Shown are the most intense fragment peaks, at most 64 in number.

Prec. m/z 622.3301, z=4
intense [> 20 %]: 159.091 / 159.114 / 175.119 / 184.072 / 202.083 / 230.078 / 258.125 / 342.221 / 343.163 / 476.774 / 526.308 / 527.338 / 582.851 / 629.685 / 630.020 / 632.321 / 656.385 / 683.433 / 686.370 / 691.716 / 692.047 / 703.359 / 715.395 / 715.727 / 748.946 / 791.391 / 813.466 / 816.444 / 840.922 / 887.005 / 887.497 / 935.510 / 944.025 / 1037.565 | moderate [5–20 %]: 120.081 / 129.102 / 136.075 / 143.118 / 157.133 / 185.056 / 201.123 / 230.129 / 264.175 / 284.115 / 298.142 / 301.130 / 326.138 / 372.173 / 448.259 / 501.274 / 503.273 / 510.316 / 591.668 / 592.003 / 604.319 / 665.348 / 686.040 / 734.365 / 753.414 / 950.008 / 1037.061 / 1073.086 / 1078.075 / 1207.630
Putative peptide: NDIAWNFEK(cam)FLVGPDGVPVRR
Confidence: good
Modifications: carbamidomethylation on K9 | Elemental formula: C114H172N32O31 | Theoretical neutral mass: 2485.2866 Da | Precursor mass error: +1.9 ppm | Source protein: Glutathione peroxidase 1 (Gpx1, P11352) | Observed mass: 2485.291 Da | Residues the ladder does not order: N1-D2, P14-D15, G16-V17, P18-R20
Fragment annotation:
y1 175.119
y4 527.338
y4++ 264.175
y6 683.433
y6++ 342.221
y8++ 448.259
y9++ 476.774
y10++ 526.308
y11++ 582.851
y12++ 656.385
y13++ 748.946
y14++ 813.466
y15++ 887.005
y15+++ 591.668
y16++ 944.025
y16+++ 629.685
y17++ 1037.061
y17+++ 691.716
y18+++ 715.395
b2 230.078
b3 343.163
y4-NH3 510.316
y9-NH3 935.510
b3-NH3 326.138
a2 202.083
int AW-CO 230.129
int AW 258.125
int WN 301.130
immonium F 120.081
immonium W 159.091
y15+++ iso1 592.003
y16+++ iso1 630.020
y17+++ iso1 692.047
y18+++ iso1 715.727
y17++ iso1 1037.565

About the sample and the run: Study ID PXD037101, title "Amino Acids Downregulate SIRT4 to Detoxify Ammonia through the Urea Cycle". The sample was sourced from Mus musculus. Experimental condition: material: liver; extract: carbamyl-lysine peptide immunoenrichment. For digestion, trypsin was used. Instrument: Orbitrap Fusion Lumos, HCD.